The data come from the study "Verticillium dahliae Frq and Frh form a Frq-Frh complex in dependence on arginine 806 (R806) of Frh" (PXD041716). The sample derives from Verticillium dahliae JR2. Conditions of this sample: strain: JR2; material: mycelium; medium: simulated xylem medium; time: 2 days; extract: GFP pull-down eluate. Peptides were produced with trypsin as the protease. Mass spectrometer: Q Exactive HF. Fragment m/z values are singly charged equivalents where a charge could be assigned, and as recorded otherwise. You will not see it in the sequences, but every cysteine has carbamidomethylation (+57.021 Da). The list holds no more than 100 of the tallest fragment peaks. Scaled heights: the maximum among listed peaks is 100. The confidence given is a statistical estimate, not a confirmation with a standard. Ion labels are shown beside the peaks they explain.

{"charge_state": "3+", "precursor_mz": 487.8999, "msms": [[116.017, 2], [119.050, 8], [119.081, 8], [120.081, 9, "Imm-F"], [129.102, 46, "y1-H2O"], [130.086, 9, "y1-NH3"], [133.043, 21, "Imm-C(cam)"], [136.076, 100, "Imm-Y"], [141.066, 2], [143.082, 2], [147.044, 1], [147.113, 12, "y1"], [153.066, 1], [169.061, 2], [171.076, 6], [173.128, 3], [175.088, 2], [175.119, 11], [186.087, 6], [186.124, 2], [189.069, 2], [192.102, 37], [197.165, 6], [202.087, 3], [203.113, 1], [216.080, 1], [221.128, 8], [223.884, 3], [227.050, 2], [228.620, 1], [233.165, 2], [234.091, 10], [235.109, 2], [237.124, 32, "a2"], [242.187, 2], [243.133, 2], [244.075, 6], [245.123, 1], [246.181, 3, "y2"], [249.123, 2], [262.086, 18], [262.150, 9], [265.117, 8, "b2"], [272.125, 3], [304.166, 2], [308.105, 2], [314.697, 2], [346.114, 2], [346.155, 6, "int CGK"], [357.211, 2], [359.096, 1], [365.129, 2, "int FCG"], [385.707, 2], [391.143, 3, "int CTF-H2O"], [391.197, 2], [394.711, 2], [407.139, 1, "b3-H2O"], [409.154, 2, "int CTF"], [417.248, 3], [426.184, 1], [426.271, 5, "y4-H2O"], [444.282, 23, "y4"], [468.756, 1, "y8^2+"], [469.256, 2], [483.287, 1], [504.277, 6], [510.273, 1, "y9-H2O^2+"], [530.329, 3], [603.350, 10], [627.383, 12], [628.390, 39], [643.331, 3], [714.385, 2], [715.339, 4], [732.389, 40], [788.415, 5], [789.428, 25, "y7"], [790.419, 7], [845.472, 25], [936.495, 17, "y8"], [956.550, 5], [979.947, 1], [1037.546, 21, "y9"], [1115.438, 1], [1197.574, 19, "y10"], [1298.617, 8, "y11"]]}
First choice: YTCTFCGKPTVK
Posterior probability: 0.99
Theoretical neutral mass: 1460.6792 Da
Precursor mass error: -0.9 ppm
Matched intensity: 51%
Backbone bonds with an ion: 8 of 11
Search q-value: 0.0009
Organism: Verticillium dahliae
Neutral mass: 1460.678 Da